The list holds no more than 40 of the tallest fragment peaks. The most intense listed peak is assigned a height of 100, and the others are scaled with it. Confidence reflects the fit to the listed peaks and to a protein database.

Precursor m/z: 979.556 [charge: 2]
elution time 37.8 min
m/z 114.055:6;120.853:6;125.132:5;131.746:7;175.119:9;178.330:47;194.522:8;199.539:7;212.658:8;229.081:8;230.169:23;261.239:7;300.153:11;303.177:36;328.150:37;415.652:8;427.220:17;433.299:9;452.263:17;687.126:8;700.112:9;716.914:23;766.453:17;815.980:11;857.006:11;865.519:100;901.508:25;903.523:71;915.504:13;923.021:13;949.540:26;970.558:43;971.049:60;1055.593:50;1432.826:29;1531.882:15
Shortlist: {"(ac)-ADVVVGK(tmt)DK(tmt)GGEQR": 0.99}
Share of listed intensity explained: 74%
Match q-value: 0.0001
Order taken from the database: G6-D8, K9-E12
Fragment assignments:
* 865.519 = y(12)++
* 903.523 = y(6)+
* 971.049 = p-NH3++
* 1055.593 = b(8)+
* 970.558 = p-H2O++
* 328.150 = b(3)+
* 303.177 = y(2)+
* 1432.826 = y(9)+
* 716.914 = y(9)++
* 230.169 = tag ion
* 766.453 = y(10)++
* 427.220 = b(4)+
* 1531.882 = y(10)+
* 923.021 = y(13)++
* 857.006 = y(12)-NH3++
* 815.980 = y(11)++
* 300.153 = a(3)+
* 175.119 = y(1)+
* 229.081 = b(2)+
* 114.055 = b(1)+

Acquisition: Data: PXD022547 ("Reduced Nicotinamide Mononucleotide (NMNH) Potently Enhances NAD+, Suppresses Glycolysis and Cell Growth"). Sample source (organism): Homo sapiens. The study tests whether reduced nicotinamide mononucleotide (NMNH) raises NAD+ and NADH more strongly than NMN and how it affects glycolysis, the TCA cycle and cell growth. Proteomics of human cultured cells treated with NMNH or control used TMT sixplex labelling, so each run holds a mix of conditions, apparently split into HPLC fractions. Digestion: trypsin. Acquired on Orbitrap Fusion Lumos with HCD.